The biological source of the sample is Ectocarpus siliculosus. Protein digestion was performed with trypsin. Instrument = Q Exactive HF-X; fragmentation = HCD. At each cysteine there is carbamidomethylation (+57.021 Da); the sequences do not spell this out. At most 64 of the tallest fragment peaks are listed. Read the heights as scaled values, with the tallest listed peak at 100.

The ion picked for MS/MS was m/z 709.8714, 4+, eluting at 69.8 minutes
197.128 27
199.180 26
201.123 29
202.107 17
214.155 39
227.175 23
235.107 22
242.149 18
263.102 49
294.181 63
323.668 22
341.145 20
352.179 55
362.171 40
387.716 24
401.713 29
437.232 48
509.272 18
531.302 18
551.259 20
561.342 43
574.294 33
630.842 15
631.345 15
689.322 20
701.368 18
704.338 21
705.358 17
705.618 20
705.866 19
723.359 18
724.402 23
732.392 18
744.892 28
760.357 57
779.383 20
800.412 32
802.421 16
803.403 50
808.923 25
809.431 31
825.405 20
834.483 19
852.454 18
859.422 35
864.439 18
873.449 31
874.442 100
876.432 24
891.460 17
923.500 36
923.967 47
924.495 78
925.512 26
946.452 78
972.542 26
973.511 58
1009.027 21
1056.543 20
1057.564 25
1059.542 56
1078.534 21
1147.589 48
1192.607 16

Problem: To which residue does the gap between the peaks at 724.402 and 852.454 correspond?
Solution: For a gap of 128.052, the match is glutamine (Q), with residue mass 128.059.

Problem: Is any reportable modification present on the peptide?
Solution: Nope.

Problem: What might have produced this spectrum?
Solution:
- QLVGEHGVAVTEQDLISHAQYPAVFK (99%)

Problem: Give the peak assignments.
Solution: 197.128 [y3^2+]; 199.180 [LI-CO internal]; 201.123 [VT internal]; 214.155 [a2]; 227.175 [LI internal]; 242.149 [b2]; 294.181 [y2]; 323.668 [b6-H2O^2+]; 352.179 [b7-H2O^2+]; 401.713 [b8-H2O^2+]; 437.232 [b9-H2O^2+]; 509.272 [b5-H2O]; 561.342 [y5]; 574.294 [y10^2+]; 630.842 [y11^2+]; 631.345 [y11^2+ iso1]; 704.338 [b7-NH3]; 705.358 [p-H2O^4+]; 705.618 [p-NH3^4+]; 705.866 [p-NH3^4+ iso1]; 723.359 [b14-H2O^2+]; 724.402 [y6]; 744.892 [y13^2+]; 800.412 [y14-NH3^2+]; 802.421 [b8-H2O]; 803.403 [b8-NH3]; 808.923 [y14^2+]; 809.431 [y14^2+ iso1]; 852.454 [y7]; 864.439 [y15-H2O^2+]; 873.449 [y15^2+]; 874.442 [b9-NH3]; 891.460 [b9]; 923.500 [y8]; 923.967 [y16^2+]; 972.542 [b10-H2O]; 973.511 [y17^2+]; 1009.027 [y18^2+]; 1078.534 [y20-NH3^2+]; 1147.589 [y10]

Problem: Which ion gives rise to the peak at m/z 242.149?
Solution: The peak at m/z 242.149 is the ion b2, which here means the first 2 residues (QL), charge 1+.